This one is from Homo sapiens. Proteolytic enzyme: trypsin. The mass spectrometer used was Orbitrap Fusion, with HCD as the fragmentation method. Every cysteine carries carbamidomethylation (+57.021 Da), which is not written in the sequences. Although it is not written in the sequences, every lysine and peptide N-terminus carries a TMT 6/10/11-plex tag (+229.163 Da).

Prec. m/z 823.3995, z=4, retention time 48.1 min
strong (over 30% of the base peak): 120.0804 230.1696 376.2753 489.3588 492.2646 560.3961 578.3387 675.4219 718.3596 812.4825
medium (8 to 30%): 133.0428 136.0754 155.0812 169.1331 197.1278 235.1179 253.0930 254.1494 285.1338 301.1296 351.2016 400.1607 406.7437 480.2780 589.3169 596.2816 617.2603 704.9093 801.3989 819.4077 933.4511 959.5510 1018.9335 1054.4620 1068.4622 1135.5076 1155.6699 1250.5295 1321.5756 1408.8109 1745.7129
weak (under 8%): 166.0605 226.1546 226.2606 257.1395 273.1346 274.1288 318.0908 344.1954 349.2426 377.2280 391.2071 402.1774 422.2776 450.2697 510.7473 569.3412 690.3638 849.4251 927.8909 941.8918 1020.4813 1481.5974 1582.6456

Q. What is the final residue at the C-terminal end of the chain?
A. It is lysine (K).

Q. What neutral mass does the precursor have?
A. Subtract 1.00728 from the m/z and multiply the result by 4: 3289.569 Da.

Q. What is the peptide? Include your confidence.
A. FDPETNSDDACTYHPGVPVFHDALK, 99%

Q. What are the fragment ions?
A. 492.2646 is b_2, 675.4219 is y_4, 560.3961 is y_3, 376.2753 is y_1, 718.3596 is b_4, 578.3387 is y_8^2, 812.4825 is y_5, 230.1696 is whole tag, 489.3588 is y_2, 120.0804 is imm(F), 1155.6699 is y_8, 406.7437 is y_5^2, 819.4077 is b_5, 704.9093 is y_11^2, 1250.5295 is b_9, 155.0812 is int(PG), 959.5510 is y_6, 136.0754 is imm(Y), 254.1494 is int(PGV), 253.0930 is int(HD), 933.4511 is b_6, 197.1278 is int(VP), 169.1331 is int(VP-CO), 1408.8109 is y_11, 1068.4622 is b_17^2, 1321.5756 is b_10, 1745.7129 is b_13, 285.1338 is int(FH), 133.0428 is imm(C(cam)), 235.1179 is int(HP), 480.2780 is y_6^2, 801.3989 is b_5-H2O, 1018.9335 is b_16^2, 589.3169 is b_3, 1135.5076 is b_8, 596.2816 is int(PVFHD), 301.1296 is int(YH), 351.2016 is int(PGVP), 400.1607 is int(FHD), 257.1395 is int(FH-CO), 273.1346 is int(YH-CO), 690.3638 is a_4, 941.8918 is b_14^2, 1582.6456 is b_12, 391.2071 is int(HPGV), 318.0908 is int(SDD), 1481.5974 is b_11, 402.1774 is int(TYH), 1020.4813 is b_7, 450.2697 is int(PGVPV), 344.1954 is int(PVF), 349.2426 is a_1

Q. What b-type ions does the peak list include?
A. b2, b3, b4, b5, b6, b7, b8, b9, b10, b11, b12, b13, b14, b16 and b17.